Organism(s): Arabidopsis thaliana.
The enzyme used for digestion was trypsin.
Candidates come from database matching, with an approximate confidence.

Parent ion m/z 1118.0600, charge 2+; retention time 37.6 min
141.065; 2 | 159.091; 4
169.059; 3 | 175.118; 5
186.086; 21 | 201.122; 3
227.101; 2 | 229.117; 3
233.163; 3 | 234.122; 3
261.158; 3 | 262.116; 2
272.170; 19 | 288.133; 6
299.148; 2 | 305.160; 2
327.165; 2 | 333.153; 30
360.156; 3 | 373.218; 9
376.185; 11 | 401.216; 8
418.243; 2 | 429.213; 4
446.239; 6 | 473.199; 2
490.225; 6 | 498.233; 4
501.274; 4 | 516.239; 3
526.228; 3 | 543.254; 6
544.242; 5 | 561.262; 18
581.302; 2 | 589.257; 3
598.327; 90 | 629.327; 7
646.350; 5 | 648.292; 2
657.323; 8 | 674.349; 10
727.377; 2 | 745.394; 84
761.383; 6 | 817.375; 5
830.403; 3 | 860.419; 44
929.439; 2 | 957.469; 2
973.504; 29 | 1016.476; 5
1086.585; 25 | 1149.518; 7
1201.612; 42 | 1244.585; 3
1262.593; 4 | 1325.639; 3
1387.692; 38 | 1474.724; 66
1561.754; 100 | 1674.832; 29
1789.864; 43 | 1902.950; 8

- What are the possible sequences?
  ANFLDLSSWDLLDFPQTPR (high)

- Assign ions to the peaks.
  159.091 (imm(W)), 169.059 (b2-NH3), 175.118 (y1), 186.086 (b2), 201.122 (internal LS), 229.117 (internal LD), 233.163 (internal FL-CO), 234.122 (internal NF-CO), 261.158 (internal FL), 262.116 (internal NF), 272.170 (y2), 305.160 (a3), 327.165 (internal PQT), 333.153 (b3), 360.156 (internal DFP), 373.218 (y3), 376.185 (internal FLD), 418.243 (a4), 429.213 (b4-NH3), 446.239 (b4), 490.225 (internal NFLD), 501.274 (y4), 543.254 (b5-H2O), 544.242 (b5-NH3), 561.262 (b5), 581.302 (y5-NH3), 598.327 (y5), 646.350 (a6), 657.323 (b6-NH3), 674.349 (b6), 727.377 (y6-H2O), 745.394 (y6), 761.383 (b7), 830.403 (b8-H2O), 860.419 (y7), 973.504 (y8), 1016.476 (b9-H2O), 1086.585 (y9), 1149.518 (b10), 1201.612 (y10), 1244.585 (b11-H2O), 1262.593 (b11), 1387.692 (y11), 1474.724 (y12), 1561.754 (y13), 1674.832 (y14), 1789.864 (y15), 1902.950 (y16)

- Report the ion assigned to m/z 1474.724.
  Peak at m/z 1474.724, assigned y12: the last 12 residues (SWDLLDFPQTPR), charge 1+.